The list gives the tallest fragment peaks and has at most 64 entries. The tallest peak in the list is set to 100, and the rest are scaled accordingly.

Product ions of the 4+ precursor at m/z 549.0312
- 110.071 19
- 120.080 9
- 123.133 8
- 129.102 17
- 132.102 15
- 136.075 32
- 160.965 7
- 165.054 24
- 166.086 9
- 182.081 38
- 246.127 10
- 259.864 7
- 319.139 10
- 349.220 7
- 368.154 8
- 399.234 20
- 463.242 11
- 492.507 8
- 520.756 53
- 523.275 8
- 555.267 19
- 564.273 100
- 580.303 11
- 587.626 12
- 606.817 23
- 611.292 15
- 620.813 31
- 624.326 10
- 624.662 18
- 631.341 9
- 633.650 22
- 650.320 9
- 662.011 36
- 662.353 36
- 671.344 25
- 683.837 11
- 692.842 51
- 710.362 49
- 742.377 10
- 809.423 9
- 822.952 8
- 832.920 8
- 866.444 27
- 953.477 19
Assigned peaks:
y(1)	182.081
y(4)	611.292
y(5)	710.362
y(6)	809.423
y(7)	866.444
y(8)	953.477
b(3)	399.234
b(8)^2+	463.242
b(9)^2+	520.756
b(10)^2+	564.273
b(11)^2+	620.813
b(13)^2+	692.842
b(14)^2+	742.377
b(16)^3+	580.303
b(17)^3+	633.650
b(18)^3+	671.344
b(10)-H2O^2+	555.267
b(13)-H2O^2+	683.837
Y immonium	136.075
Assignment: RIEPRSADDSLSGVVRC(cam)LY
Est. probability: 0.99
PTMs: carbamidomethylation on C17
Elemental formula: C92H153N29O31S
Precursor error: -2.3 ppm
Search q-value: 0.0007
Protein match: Lethal(2) giant larvae protein homolog 1 (LLGL1, Q15334)
Taxon: Homo sapiens

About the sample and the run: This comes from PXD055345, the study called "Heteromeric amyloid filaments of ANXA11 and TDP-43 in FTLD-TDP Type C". Sample origin: Homo sapiens. Recorded for this sample: material: prefrontal cortex, sarkosyl-insoluble filament extract; clinical group: FTLD-TDP type C; extract: sarkosyl-insoluble, chymotrypsin digest; fraction: 5. Protease for the digest: chymotrypsin. MS instrument: Q Exactive Plus | fragmentation: HCD.